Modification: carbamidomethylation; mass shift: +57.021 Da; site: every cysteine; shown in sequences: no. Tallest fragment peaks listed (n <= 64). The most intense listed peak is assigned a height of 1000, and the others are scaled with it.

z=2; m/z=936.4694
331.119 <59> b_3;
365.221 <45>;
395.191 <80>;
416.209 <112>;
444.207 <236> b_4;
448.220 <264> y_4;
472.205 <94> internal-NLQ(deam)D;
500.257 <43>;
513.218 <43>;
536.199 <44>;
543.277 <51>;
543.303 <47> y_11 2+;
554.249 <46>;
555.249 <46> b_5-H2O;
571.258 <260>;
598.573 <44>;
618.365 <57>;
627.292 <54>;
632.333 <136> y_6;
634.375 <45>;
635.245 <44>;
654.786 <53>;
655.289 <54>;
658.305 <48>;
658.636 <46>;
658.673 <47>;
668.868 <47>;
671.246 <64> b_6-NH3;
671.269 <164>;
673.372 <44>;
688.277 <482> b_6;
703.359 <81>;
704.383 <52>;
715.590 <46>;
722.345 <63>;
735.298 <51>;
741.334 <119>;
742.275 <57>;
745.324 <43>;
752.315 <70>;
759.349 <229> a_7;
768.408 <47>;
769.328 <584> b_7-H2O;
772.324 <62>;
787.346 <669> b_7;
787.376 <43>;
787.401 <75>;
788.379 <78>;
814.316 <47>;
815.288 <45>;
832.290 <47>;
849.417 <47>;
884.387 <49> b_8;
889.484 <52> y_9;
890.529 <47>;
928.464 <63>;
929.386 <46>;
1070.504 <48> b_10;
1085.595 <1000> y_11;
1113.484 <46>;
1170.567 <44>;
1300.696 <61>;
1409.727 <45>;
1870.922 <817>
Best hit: SENLQ(deam)DVPVSVAAISGER
Conf.: 95%
Calculated mass: 1870.9272 Da | Precursor error: -1.6 ppm | Bond coverage: 9 of 17 | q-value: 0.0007 | Source protein: TonB-dependent receptor (CCNA_02048, A0A0H3C9P0) | Location: 49-66 | Measured neutral mass: 1870.924 Da

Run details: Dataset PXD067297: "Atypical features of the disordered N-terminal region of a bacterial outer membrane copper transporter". Taxon: Caulobacter vibrioides NA1000. The sample: strain: NA1000; medium: PYE. The proteins underwent trypsin digestion. Spectra from timsTOF Pro.